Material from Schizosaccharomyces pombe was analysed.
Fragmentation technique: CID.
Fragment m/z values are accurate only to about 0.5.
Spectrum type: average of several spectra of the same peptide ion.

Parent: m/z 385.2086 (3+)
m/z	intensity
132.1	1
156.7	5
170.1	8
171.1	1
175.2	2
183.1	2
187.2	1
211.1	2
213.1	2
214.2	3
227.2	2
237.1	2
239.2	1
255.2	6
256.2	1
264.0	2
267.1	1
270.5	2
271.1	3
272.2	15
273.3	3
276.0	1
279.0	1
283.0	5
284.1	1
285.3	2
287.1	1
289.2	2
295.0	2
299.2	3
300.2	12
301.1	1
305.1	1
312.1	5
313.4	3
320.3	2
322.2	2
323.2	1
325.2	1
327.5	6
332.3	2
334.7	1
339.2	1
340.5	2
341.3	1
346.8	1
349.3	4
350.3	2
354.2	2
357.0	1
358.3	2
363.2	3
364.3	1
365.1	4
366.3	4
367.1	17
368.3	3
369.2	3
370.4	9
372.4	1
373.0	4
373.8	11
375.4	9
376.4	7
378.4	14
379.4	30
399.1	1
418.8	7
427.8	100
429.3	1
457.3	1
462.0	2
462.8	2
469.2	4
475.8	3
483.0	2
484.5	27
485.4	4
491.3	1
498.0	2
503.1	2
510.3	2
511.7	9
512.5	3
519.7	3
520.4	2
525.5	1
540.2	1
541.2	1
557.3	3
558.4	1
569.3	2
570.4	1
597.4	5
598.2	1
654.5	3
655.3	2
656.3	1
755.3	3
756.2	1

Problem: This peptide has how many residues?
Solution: 10 residues in total.

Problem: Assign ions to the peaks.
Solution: 312.1 is y2, 597.4 is y5, 654.5 is y6, 755.3 is y7, 378.4 is y7++, 427.8 is y8++, 484.5 is y9++, 300.2 is b2, 557.3 is b5, 272.2 is a2, 379.4 is p-H2O+++, 558.4 is b5 isotope, 756.2 is y7 isotope

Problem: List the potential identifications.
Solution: WIVTGGLDHR - 99%

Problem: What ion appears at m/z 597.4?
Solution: The peak at m/z 597.4 is the ion y5, which here means the last 5 residues (GLDHR), charge 1+.

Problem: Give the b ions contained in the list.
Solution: b2 and b5.

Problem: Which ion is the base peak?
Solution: Assignment for m/z 427.8: y8++, i.e. the last 8 residues (VTGGLDHR), charge 2+.

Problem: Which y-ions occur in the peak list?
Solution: y2, y5, y6, y7, y8 and y9.